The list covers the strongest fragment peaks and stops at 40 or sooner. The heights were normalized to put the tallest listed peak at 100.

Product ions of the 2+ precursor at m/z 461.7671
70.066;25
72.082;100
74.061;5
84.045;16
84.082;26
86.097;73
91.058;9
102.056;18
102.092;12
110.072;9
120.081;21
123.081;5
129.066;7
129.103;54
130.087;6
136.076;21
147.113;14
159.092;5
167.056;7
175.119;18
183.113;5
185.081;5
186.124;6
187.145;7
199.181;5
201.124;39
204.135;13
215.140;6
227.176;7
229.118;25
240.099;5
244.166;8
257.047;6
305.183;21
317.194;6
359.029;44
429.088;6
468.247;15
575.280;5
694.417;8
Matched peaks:
y1: 147.113
y2: 204.135
y3: 305.183
y4: 468.247
y6: 694.417
b2: 229.118
y1-H2O: 129.103
y1-NH3: 130.087
y2-H2O: 186.124
a2: 201.124
internal LL-CO: 199.181
internal LL: 227.176
imm(V): 72.082
imm(T): 74.061
imm(E-H2O): 84.045
imm(K-NH3): 84.082
imm(L/I): 86.097
imm(E): 102.056
imm(Y): 136.076
Interpretation: VELLYTGK
How sure: high
Mods: none; Precursor error: +2.7 ppm; Protein: PepSY domain-containing protein (NITMOv2_2572, A0A0K2GDF8); Location: 56-63

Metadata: This sample is of Nitrospira moscoviensis origin. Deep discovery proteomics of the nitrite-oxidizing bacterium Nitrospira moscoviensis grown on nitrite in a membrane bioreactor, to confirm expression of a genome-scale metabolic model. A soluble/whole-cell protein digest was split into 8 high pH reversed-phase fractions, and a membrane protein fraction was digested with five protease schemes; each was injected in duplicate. Sample conditions: strain: M-1; genome: NZ_CP011801.1; material: cells; medium: NOB mineral salts medium with nitrite; setting: membrane bioreactor, steady state; extract: membrane protein fraction (DDM solubilised). Peptides were produced with trypsin as the protease. Measurements were performed with Q Exactive as the instrument.